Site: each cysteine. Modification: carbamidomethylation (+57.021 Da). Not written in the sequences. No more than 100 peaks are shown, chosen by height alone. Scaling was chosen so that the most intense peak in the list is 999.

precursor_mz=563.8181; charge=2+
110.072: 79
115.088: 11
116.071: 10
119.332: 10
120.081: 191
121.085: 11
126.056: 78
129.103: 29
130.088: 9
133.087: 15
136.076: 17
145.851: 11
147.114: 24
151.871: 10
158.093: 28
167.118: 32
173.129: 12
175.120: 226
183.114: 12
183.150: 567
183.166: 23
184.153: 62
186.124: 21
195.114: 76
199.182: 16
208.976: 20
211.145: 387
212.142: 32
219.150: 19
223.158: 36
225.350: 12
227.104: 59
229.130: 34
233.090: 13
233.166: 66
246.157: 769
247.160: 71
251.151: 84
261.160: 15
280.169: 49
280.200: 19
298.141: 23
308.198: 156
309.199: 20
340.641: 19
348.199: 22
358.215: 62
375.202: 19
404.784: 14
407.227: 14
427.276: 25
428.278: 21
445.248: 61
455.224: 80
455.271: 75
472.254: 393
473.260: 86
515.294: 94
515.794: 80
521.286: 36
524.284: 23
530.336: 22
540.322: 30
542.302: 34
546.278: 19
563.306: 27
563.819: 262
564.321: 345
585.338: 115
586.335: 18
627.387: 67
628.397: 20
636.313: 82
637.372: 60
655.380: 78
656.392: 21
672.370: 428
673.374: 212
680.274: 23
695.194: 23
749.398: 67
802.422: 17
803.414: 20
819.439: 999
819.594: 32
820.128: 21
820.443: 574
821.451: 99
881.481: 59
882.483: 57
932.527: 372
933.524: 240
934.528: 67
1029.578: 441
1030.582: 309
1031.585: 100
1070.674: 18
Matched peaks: 120.08 imm. F, 121.09 imm. F 13C, 158.09 y1-NH3+, 167.12 a2+, 175.12 y1+, 183.15 internal-PL-CO, 184.15 internal-PL-CO 13C, 195.11 b2+, 211.15 internal-PL, 227.10 internal-PE, 229.13 y2-NH3+, 233.17 internal-LF-CO, 246.16 y2+, 247.16 y2+ 13C, 261.16 internal-LF, 280.20 a3+, 298.14 internal-PEA, 308.20 b3+, 309.20 b3+ 13C, 358.22 internal-PLF, 375.20 y3+, 427.28 a4+, 445.25 internal-PLFS, 455.22 y4-NH3+, 455.27 b4+, 472.25 y4+, 473.26 y4+ 13C, 515.29 y9++, 515.79 y9++ 13C, 524.28 b5-H2O+, 542.30 b5+, 563.82 precursor++, 564.32 precursor++ 13C, 585.34 y5+, 627.39 a6+, 637.37 b6-H2O+, 655.38 b6+, 672.37 y6+, 673.37 y6+ 13C, 819.44 y7+, 820.44 y7+ 13C, 821.45 y7+ 13C2, 881.48 b8+, 882.48 b8+ 13C, 932.53 y8+, 933.52 y8+ 13C, 934.53 y8+ 13C2, 1029.58 y9+, 1030.58 y9+ 13C, 1031.59 y9+ 13C2
Assignment: PPLFSLPEAR
Chance of being right: 99%
Chemical formula: C53H83N13O14
Calculated monoisotopic mass: 1125.6182 Da
Matched intensity: 88%
Species: Homo sapiens
Precursor neutral mass: 1125.622 Da
Order not shown by the fragments: none

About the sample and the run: organism=Homo sapiens. Fragment ions were generated by HCD.